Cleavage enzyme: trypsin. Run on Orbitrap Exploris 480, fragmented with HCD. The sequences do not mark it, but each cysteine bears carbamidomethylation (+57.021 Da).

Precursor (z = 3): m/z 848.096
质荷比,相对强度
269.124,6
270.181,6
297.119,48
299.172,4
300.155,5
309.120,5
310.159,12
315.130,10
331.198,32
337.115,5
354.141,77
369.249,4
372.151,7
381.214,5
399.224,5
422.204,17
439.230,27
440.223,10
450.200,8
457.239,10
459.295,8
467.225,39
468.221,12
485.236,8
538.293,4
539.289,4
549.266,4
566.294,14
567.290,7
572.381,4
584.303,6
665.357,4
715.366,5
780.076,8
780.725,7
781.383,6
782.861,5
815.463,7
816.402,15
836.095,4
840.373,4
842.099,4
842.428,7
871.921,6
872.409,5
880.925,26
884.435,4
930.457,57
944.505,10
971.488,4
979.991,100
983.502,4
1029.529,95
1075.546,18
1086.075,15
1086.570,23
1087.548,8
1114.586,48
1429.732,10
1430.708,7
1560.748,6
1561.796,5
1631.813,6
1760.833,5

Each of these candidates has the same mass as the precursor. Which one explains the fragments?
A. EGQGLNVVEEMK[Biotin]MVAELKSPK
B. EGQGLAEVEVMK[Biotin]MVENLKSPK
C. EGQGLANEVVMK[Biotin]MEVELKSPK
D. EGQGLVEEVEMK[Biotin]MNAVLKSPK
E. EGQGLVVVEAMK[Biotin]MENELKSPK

E

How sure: 0.90
Peak annotations:
- 270.18: int(GLV)
- 297.12: b3-H2O
- 299.17: int(QGL)
- 300.16: int(VEA)
- 315.13: b3
- 331.20: y3
- 354.14: b4-H2O
- 369.25: int(GLVV)
- 372.15: b4
- 399.22: y7-H2O(2+)
- 457.24: a5
- 459.30: y4
- 467.23: b5-H2O
- 485.24: b5
- 566.29: b6-H2O
- 572.38: y5
- 584.30: b6
- 665.36: b7-H2O
- 715.37: y10(2+)
- 815.46: y7
- 816.40: y12(2+)
- 842.10: p-H2O(3+)
- 842.43: p-NH3(3+)
- 871.92: y13-H2O(2+)
- 872.41: y13-NH3(2+)
- 880.93: y13(2+)
- 930.46: y14(2+)
- 944.51: y8
- 971.49: y15-NH3(2+)
- 979.99: y15(2+)
- 1029.53: y16(2+)
- 1075.55: y9
- 1086.08: y17(2+)
- 1086.57: y17(2+) iso1
- 1114.59: y18(2+)
- 1429.73: y10
- 1560.75: y11
- 1631.81: y12
- 1760.83: y13